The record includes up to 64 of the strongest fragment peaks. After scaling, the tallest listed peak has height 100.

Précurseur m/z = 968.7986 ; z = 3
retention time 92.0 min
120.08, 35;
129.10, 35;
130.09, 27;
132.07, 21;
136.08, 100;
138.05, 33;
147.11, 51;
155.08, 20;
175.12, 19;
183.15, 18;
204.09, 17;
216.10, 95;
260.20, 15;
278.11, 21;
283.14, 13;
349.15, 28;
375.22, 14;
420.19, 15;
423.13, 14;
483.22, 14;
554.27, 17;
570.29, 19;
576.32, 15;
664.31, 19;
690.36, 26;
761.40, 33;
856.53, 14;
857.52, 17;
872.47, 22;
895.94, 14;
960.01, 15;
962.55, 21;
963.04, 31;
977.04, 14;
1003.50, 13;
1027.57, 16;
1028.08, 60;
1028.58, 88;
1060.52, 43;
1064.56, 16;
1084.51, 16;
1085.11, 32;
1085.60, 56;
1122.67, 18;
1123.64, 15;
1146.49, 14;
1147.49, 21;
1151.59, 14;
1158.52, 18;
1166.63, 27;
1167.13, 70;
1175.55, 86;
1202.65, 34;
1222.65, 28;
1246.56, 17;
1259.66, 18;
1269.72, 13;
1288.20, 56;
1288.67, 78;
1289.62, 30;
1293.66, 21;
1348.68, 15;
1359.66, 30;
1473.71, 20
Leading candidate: ATQSSLYEFGIAYNAIDGNQANNW[Oxidation]IK (prob. 40%) / something else (prob. 60%)
Measured neutral mass: 2903.374 Da
Peaks accounted for: y1+ 147.11, y2+ 260.20, y4+ 576.32, y5+ 690.36, y6+ 761.40, y8+ 1003.50, y9+ 1060.52, y10+ 1175.55, y12+ 1359.66, y13+ 1473.71, y1-H2O+ 129.10, y1-NH3+ 130.09, y10-NH3+ 1158.52, b2-H2O+ 155.08, b3-H2O+ 283.14, b6-H2O+ 570.29, internal-AYN 349.15, internal-AYNA 420.19, F immonium 120.08, Y immonium 136.08

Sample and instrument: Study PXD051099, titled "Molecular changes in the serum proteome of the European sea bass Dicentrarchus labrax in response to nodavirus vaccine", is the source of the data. Derived from Dicentrarchus labrax. Sample conditions: material: blood serum. Proteins were digested with trypsin. Mass spectrometer used: Orbitrap Exploris 480.